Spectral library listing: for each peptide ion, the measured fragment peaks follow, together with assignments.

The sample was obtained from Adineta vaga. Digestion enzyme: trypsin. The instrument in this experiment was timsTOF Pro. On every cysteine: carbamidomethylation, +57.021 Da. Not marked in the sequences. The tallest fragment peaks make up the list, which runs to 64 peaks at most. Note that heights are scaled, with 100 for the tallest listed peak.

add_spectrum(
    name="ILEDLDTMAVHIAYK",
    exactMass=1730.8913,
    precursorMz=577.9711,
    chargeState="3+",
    mzs=[245.079,246.175,249.157,277.154,304.131,310.175,358.164,378.184,381.210,381.223,392.162,455.173,455.225,461.204,467.232,473.187,492.294,494.299,494.777,495.296,516.227,517.282,531.208,549.270,552.298,555.735,574.795,574.815,585.253,585.317,586.378,610.803,613.378,615.605,623.339,629.259,631.311,631.343,632.333,632.366,642.309,652.363,656.359,669.313,670.307,730.429,732.433,740.380,744.372,744.848,768.372,769.364,776.320,801.461,802.495,854.439,932.506,952.499,1032.506,1033.550,1125.533,1148.497,1148.544,1148.580],
    intensities=[35.0,14.8,14.6,14.2,15.8,37.8,39.5,14.5,19.4,18.2,15.1,29.1,16.1,14.3,15.1,23.4,17.7,50.1,17.9,14.8,20.7,42.8,15.2,16.5,14.3,17.7,22.9,22.1,14.9,14.2,19.1,21.0,16.7,15.5,19.5,20.3,30.9,100.0,14.3,26.2,18.8,14.0,20.6,14.2,14.3,36.2,20.4,14.9,18.0,14.2,28.8,15.1,33.1,96.6,19.2,15.3,50.5,14.9,19.5,85.4,14.3,14.5,15.9,39.9],
    ann=["int. ED","","","","int. TMA","y2","int. LED","","y3","","","","","","","int. EDLD","","y4","","","","y9++","","","","","y10++","","","","","b11-H2O++","","","","","","y11++","","","","","","","","y6","","","y13-H2O++","y13-NH3++","","","","y7","","","y8","","","y9","","","","y10"]
)
ID confidence: very strong, 99%

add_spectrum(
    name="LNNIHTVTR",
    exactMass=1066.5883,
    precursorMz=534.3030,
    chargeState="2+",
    mzs=[211.112,228.135,229.088,259.143,276.166,297.156,307.173,325.152,338.188,342.178,354.714,363.717,365.196,368.709,375.235,393.215,412.226,420.741,421.215,425.731,427.268,434.215,451.732,452.226,458.270,460.243,460.739,468.761,469.247,474.241,474.734,476.283,477.760,479.239,483.244,486.270,516.785,517.284,525.292,525.789,547.299,548.299,564.328,565.321,578.307,579.296,592.323,595.334,596.321,597.316,613.342,623.326,656.313,693.367,708.420,726.427,736.413,822.456,823.438,840.468,851.449,937.484,954.509,965.479],
    intensities=[3.3,8.7,1.7,1.8,3.3,2.0,3.4,5.3,1.9,20.5,1.9,1.7,1.7,2.9,9.8,4.2,2.3,6.3,1.9,2.6,4.7,1.7,2.6,1.7,1.9,1.9,3.9,2.0,6.5,1.8,2.3,38.2,16.3,1.9,14.3,5.9,2.1,6.1,3.7,8.4,2.9,3.0,3.2,2.9,3.5,1.7,4.2,10.8,11.1,2.2,100.0,12.9,1.9,3.1,2.6,21.6,6.1,2.2,4.6,29.5,3.1,2.5,11.2,10.7],
    ann=["","b2","","y2-NH3","y2","","y5++","b3-NH3","","b3","y6-H2O++","y6++","int. NIH","","y3","","y7-NH3++","y7++","","","","","","","y4-H2O","","","","y8-NH3++","","","y4","y8++","int. NNIH","","","","","prec-H2O++","prec-NH3++","","","a5","","","","b5","y5-H2O","y5-NH3","","y5","","","b6","y6-H2O","y6","","y7-H2O","y7-NH3","y7","","y8-NH3","y8",""]
)
ID confidence: very strong, 99%